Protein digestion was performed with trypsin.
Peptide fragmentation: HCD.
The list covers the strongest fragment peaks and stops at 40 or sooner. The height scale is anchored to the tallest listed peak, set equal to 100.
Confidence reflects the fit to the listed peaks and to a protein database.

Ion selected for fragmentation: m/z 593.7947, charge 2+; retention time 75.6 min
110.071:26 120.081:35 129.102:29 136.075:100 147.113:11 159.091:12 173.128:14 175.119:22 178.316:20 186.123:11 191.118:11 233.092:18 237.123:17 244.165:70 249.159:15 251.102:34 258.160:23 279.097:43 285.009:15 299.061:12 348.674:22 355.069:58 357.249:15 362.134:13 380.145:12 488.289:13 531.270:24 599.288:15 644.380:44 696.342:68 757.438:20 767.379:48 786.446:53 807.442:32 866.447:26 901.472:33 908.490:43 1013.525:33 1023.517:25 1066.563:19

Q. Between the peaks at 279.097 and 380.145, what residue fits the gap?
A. gap=101.048; residue=threonine (T); residue mass=101.048

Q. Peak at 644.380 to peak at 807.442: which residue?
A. The interval measures 163.062 and matches tyrosine (Y), residue mass 163.063.

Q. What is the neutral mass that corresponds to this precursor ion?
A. In daltons, 1185.575, from (m/z − 1.00728) × 2.

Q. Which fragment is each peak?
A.
147.113,y1
244.165,y2
357.249,y3
488.289,y4
644.380,y6
807.442,y7
908.490,y8
1023.517,y9
279.097,b2
380.145,b3
129.102,y1-H2O
362.134,b3-H2O
251.102,a2
136.075,imm(Y)

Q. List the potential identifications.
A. YDTYGVMLPK
Assignment confidence: 0.99

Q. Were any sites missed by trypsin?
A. There are none.

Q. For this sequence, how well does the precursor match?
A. Error +0.7 ppm vs. calculated m/z 593.7943.

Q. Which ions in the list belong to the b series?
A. b2 and b3.